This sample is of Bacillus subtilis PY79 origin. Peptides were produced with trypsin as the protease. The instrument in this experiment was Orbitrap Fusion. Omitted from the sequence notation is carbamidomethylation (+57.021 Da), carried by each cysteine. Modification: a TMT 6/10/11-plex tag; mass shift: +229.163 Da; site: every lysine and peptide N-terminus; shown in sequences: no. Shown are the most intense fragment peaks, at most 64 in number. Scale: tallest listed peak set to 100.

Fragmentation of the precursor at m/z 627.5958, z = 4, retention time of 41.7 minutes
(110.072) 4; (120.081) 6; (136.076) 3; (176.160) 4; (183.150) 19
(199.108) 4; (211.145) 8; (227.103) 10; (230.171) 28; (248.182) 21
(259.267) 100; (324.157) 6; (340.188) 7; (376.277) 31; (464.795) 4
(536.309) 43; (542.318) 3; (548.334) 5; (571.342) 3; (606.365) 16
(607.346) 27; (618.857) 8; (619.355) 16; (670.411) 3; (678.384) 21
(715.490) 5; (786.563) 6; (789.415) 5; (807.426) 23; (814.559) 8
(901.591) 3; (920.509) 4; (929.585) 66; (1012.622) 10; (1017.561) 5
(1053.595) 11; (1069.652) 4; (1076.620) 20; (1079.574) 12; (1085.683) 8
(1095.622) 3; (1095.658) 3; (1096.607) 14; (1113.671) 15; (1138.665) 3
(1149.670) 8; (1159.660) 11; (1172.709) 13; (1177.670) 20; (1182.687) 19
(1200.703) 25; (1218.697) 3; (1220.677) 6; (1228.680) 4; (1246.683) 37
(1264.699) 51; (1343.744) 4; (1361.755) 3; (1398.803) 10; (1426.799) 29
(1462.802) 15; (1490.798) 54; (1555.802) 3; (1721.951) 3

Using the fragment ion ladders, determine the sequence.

At charge 4+, a precursor m/z of 627.5958 gives a neutral mass of 2506.354 Da.

y series, C-terminal residue first, counted from water plus a proton (19.018):
y1 376.277: +357.259 = K(+229.16)
y2 536.309: +160.032 = C(+57.02)
y3 607.346: +71.037 = A
y4 678.384: +71.038 = A
y5 807.426: +129.042 = E
y6 920.509: +113.083 = L/I
y7 1017.561: +97.052 = P
Whole peptide (MH+) minus the last y ion: 1489.80 = an unresolved gap

b ions read from the N-terminal end; the starting point is a proton (1.007):
b? 715.490: +714.483 = perhaps K(+229.16) + Q, after taking off the terminal +229.16 (order unknown)
b? 814.559: +99.069 = V
b? 929.585: +115.026 = D
b? 1076.620: +147.035 = M(+15.99)
b? 1177.670: +101.050 = T
b? 1264.699: +87.029 = S
b? 1361.755: +97.056 = P
b? 1490.798: +129.043 = E

These steps get as far as <gap 714.483>VDM[+15.9949]TSPEPLEAACK, leaving the gaps open. Any L could be I.

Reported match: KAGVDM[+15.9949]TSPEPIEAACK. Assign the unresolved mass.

- [+229.1629]-K[+229.1629]AG: calculated 714.479, observed 714.483
The peptide's calculated mass is 2506.338 Da.

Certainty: fairly high, 90%
Assigned peaks: 376.28 [y1] | 536.31 [y2] | 607.35 [y3] | 678.38 [y4] | 807.43 [y5] | 920.51 [y6] | 1017.56 [y7] | 715.49 [b3] | 814.56 [b4] | 929.59 [b5] | 1076.62 [b6] | 1177.67 [b7] | 1264.70 [b8] | 1361.76 [b9] | 1490.80 [b10] | 789.42 [y5-H2O] | 1012.62 [b6-CH4SO] | 1113.67 [b7-CH4SO] | 1159.66 [b7-H2O] | 1200.70 [b8-CH4SO] | 1246.68 [b8-H2O] | 1343.74 [b9-H2O] | 1426.80 [b10-CH4SO] | 786.56 [a4] | 901.59 [a5] | 1149.67 [a7] | 1462.80 [a10] | 183.15 [internal-PI-CO] | 199.11 [internal-PE-CO] | 211.15 [internal-PI] | 227.10 [internal-PE] | 324.16 [internal-PEP] | 340.19 [internal-EPI] | 230.17 [whole tag]